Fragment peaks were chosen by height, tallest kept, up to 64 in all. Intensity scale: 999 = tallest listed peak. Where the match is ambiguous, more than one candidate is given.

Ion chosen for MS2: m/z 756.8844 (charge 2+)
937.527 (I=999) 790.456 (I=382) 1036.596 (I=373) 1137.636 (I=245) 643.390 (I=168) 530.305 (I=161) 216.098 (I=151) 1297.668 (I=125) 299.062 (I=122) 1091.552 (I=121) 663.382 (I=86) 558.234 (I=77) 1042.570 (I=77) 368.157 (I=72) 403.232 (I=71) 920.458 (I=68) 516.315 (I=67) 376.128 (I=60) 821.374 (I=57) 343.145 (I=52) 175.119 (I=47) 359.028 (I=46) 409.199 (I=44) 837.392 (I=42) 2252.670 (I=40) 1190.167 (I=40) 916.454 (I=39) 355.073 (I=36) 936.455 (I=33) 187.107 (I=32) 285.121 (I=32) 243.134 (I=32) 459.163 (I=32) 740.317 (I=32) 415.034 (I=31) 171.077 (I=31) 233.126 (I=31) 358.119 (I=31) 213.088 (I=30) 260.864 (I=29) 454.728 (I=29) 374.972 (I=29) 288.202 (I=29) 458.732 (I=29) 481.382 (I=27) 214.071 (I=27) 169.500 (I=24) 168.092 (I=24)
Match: TNC(cam)TVFFINQLR, probability 0.99
Error: -0.8 ppm
Explained intensity: 65%
Bonds covered: 9 of 11
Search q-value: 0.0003
Protein match: Protein RecA (recA, A0A1J7CBC5)
Taxon: Flavobacterium johnsoniae
Neutral mass: 1511.754 Da
Order not shown by the fragments: T1-N2, N9-Q10
Peaks accounted for:
175.119: y1
288.202: y2
530.305: y4
643.390: y5
790.456: y6
937.527: y7
1036.596: y8
1137.636: y9
1297.668: y10
216.098: b2
376.128: b3
358.119: b3-H2O
459.163: b4-H2O
558.234: b5-H2O

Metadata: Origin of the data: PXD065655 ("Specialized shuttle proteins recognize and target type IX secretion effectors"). The material is from Flavobacterium johnsoniae. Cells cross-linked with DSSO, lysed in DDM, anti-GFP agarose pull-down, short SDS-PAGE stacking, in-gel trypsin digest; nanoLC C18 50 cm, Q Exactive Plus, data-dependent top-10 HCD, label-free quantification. Conditions of this sample: strain: CJ1827 (streptomycin-resistant derivative of ATCC 17061); material: cell lysate; medium: Casitone Yeast Extract (CYE); extract: anti-GFP co-immunoprecipitation after DSSO cross-linking. The proteins were cleaved with trypsin. Spectra were acquired on Q Exactive Plus. Multiply charged fragments may be listed at their singly charged m/z, since the data were charge-deconvoluted.